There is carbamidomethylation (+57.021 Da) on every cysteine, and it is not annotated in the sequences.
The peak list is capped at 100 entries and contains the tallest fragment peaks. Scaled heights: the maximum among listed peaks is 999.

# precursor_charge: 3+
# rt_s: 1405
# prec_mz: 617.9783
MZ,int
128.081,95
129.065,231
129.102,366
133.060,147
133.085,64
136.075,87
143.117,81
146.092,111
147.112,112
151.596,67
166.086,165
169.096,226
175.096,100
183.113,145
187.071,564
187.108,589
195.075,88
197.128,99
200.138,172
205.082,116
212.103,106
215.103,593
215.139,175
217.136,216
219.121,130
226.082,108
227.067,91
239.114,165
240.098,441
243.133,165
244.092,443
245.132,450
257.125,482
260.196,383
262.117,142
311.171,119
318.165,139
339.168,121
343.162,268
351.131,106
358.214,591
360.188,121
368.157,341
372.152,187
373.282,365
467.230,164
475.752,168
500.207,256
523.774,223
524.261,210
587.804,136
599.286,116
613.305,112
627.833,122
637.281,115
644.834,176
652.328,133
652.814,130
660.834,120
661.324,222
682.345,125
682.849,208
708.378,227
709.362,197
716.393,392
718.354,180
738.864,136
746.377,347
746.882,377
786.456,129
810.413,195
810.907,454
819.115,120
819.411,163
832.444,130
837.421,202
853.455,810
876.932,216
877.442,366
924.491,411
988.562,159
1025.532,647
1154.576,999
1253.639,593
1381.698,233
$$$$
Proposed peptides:
* VDQQQVETAHRIEIEG: 99%
Mods: none
Calculated monoisotopic mass: 1850.9123 Da
Precursor mass error: +0.4 ppm
From protein: Hsp20/alpha crystallin family protein (HMP0721_1947, E6MIW2)
Species: Pseudoramibacter alactolyticus
Order not fixed by the main ion series: R11-E13, E15-G16
Ions assigned: 205.082 y2, 318.165 y3, 716.393 y6, 853.455 y7, 924.491 y8, 1025.532 y9, 1154.576 y10, 1253.639 y11, 1381.698 y12, 819.411 y14++, 876.932 y15++, 215.103 b2, 343.162 b3, 599.286 b5, 187.071 y2-H2O, 682.345 y12-H2O++, 682.849 y12-NH3++, 746.377 y13-H2O++, 746.882 y13-NH3++, 810.413 y14-H2O++, 810.907 y14-NH3++, 187.108 a2, 215.139 IE-CO internal, 243.133 IE internal, 244.092 DQ internal, 257.125 QQ internal, 372.152 DQQ internal, 500.207 DQQQ internal

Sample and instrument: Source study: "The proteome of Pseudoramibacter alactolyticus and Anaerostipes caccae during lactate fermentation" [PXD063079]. Species in the dataset: Anaerostipes caccae and Pseudoramibacter alactolyticus. Sample details: material: cells; time: mid-exponential phase. Proteins were proteolysed with trypsin. Spectra were acquired by HCD fragmentation; the instrument was Q Exactive.